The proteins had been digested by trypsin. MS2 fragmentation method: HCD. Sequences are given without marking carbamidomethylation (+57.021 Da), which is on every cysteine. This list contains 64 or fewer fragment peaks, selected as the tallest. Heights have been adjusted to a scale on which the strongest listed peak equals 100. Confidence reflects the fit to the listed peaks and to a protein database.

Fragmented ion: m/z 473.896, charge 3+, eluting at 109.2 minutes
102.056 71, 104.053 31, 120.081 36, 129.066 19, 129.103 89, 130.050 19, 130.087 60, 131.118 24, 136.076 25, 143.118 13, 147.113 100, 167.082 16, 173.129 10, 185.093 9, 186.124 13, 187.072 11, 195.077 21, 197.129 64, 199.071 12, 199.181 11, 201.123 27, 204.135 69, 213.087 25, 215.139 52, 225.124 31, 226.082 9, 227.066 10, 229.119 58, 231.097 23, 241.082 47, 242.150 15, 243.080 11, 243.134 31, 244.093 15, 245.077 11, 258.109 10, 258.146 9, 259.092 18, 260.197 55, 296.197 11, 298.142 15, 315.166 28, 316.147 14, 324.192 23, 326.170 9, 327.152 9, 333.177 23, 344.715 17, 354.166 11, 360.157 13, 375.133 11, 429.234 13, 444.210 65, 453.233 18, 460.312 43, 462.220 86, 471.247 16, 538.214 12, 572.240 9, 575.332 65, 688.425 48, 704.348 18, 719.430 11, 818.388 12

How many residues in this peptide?
It has 12 residues.

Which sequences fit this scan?
EIVEMNEIEEGK 99%

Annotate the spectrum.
{"147.113": "y1", "204.135": "y2", "333.177": "y3", "462.220": "y4", "704.348": "y6", "818.388": "y7", "243.134": "b2", "471.247": "b4", "129.103": "y1-H2O", "130.087": "y1-NH3", "186.124": "y2-H2O", "315.166": "y3-H2O", "444.210": "y4-H2O", "225.124": "b2-H2O", "324.192": "b3-H2O", "453.233": "b4-H2O", "102.056": "a1", "215.139": "a2", "187.072": "int. EG", "201.123": "int. VE-CO", "226.082": "int. NE-H2O", "229.119": "int. VE", "231.097": "int. EE-CO", "241.082": "int. EE-H2O", "244.093": "int. NE", "259.092": "int. EE", "360.157": "int. VEM", "375.133": "int. EMN", "104.053": "imm. M"}

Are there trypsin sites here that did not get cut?
The peptide contains none.

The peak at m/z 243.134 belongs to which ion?
At m/z 243.134: b2, corresponding to the first 2 residues (EI), charge 1+.